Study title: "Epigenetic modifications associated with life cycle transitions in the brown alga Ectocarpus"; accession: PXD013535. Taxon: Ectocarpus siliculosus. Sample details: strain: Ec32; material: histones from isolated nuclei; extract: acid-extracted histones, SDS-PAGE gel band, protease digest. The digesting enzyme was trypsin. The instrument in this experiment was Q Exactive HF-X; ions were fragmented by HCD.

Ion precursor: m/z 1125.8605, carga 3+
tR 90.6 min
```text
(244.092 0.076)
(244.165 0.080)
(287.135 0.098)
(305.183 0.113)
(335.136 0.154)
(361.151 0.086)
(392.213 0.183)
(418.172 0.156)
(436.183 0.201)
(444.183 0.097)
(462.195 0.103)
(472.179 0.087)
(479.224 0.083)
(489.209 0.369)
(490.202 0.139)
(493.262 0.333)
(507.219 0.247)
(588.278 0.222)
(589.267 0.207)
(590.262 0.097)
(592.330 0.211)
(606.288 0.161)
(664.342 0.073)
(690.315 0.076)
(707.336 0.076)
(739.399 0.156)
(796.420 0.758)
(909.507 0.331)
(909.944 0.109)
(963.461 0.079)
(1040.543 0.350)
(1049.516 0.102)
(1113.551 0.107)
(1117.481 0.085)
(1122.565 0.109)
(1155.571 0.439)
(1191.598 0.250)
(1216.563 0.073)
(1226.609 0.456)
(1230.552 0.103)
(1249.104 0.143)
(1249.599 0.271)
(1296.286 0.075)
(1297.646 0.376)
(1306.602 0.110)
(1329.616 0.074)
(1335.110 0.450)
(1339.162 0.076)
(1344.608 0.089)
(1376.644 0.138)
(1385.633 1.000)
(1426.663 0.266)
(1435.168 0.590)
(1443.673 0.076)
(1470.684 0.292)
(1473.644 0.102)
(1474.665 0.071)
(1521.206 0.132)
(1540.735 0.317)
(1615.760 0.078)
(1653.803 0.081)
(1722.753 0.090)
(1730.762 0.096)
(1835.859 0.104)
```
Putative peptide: GYNTAVTGDDGVERDTAINEAADMLGFVTSGTK
ID confidence: very strong, 99%
Alternatives: none
Calculated mass: 3374.5572 Da
Precursor mass error: +0.7 ppm
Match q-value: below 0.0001
Source protein: Profilin (PFN1, D8LT76)
Position in protein: 42-74
Neutral mass: 3374.560 Da
Residues the ladder does not order: G1-N3, G11-V12, E13-A17, N19-E20, G31-K33
Ion assignments: 244.09 is int(NE), 287.14 is int(NTA), 305.18 is y3+, 335.14 is b3+, 392.21 is y4+, 418.17 is b4-H2O+, 436.18 is b4+, 479.22 is a5+, 489.21 is b5-H2O+, 490.20 is b5-NH3+, 493.26 is y5+, 507.22 is b5+, 588.28 is b6-H2O+, 589.27 is b6-NH3+, 592.33 is y6+, 606.29 is b6+, 690.32 is b7-NH3+, 707.34 is b7+, 739.40 is y7+, 796.42 is y8+, 909.51 is y9+, 1040.54 is y10+, 1113.55 is y21++, 1155.57 is y11+, 1191.60 is y23++, 1226.61 is y12+, 1249.10 is y24++, 1249.60 is y24++ 13C, 1297.65 is y13+, 1306.60 is y25++, 1335.11 is y26++, 1376.64 is y27-H2O++, 1385.63 is y27++, 1435.17 is y28++, 1470.68 is y29++, 1521.21 is y30++, 1540.74 is y15+, 1653.80 is y16+, 1722.75 is b17+, 1835.86 is b18+